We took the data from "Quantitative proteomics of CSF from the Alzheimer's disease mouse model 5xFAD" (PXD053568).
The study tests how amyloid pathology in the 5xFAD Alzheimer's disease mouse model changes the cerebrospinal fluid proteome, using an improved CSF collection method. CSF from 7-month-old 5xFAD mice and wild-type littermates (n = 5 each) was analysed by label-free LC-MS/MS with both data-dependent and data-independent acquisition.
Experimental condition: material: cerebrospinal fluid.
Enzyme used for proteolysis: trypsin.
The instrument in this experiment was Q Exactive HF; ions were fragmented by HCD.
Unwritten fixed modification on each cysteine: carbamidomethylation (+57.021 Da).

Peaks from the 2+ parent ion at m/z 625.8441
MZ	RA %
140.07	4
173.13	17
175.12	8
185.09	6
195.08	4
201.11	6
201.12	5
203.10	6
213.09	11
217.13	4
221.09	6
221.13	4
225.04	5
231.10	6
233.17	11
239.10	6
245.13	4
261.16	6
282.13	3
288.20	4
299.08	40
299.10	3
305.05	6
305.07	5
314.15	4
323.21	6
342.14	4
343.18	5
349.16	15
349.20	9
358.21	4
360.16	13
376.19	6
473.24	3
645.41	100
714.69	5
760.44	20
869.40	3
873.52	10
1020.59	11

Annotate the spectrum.
175.12 y1 +R
288.20 y2 +L
645.41 y5 +PFI
323.21 y5++
760.44 y6 +D
873.52 y7 +L
1020.59 y8 +F
231.10 b2 +ET
213.09 b2-H2O
360.16 b3-H2O
473.24 b4-H2O
203.10 a2
217.13 internal-PF-CO
233.17 internal-FL-CO
245.13 internal-PF
261.16 internal-FL
358.21 internal-PFI
376.19 internal-FLD

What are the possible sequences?
ETFLDPFILR, very strong

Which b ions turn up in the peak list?
b2.